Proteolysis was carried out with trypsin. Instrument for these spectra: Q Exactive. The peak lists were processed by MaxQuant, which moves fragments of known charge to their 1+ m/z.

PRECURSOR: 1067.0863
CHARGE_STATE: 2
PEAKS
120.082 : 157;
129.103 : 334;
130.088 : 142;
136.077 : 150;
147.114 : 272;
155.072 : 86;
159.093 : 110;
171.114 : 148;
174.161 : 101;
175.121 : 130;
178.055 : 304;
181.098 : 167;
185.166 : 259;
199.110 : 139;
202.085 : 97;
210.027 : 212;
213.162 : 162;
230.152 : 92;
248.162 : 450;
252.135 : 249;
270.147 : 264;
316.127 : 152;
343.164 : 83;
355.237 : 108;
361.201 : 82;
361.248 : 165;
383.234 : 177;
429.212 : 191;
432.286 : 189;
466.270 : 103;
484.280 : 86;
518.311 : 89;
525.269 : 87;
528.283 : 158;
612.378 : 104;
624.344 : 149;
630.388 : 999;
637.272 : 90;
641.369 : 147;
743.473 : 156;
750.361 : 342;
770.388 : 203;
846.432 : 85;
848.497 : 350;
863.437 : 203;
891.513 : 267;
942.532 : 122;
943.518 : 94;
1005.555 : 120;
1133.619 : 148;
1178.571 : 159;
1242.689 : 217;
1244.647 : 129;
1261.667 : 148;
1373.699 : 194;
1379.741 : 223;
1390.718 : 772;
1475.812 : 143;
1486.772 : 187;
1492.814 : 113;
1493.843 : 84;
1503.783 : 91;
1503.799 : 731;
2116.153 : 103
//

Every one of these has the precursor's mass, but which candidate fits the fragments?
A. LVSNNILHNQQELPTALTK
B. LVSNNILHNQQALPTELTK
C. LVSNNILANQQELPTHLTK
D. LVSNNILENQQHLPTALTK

Answer: A (LVSNNILHNQQELPTALTK). A count of matched b and y ions gives 19 for A, 14 for B, 9 for C and 14 for D.

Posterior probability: 99%
Interpreted peaks:
y1 +K: 147.114
y2 +T: 248.162
y3 +L: 361.248
y4 +A: 432.286
y6 +PT: 630.388
y7 +L: 743.473
y11: 1242.689
y12 +H: 1379.741
y13 +L: 1492.814
b2 +LV: 213.162
b5 +SNN: 528.283
b6 +I: 641.369
b8 +LH: 891.513
b9 +N: 1005.555
b10 +Q: 1133.619
b11 +Q: 1261.667
b12 +E: 1390.718
b13 +L: 1503.799
b17++: 943.518
y1-H2O: 129.103
y1-NH3: 130.088
y2-H2O: 230.152
y6-H2O: 612.378
y13-NH3: 1475.812
b6-NH3: 624.344
b11-NH3: 1244.647
b12-NH3: 1373.699
b13-NH3: 1486.772
a2: 185.166
int. PT-CO: 171.114
int. PT-H2O: 181.098
int. PT: 199.110
int. SN: 202.085
int. PTA-H2O: 252.135
int. PTA: 270.147
int. SNN: 316.127
int. LPTA: 383.234
int. SNNI: 429.212
int. PTALT: 484.280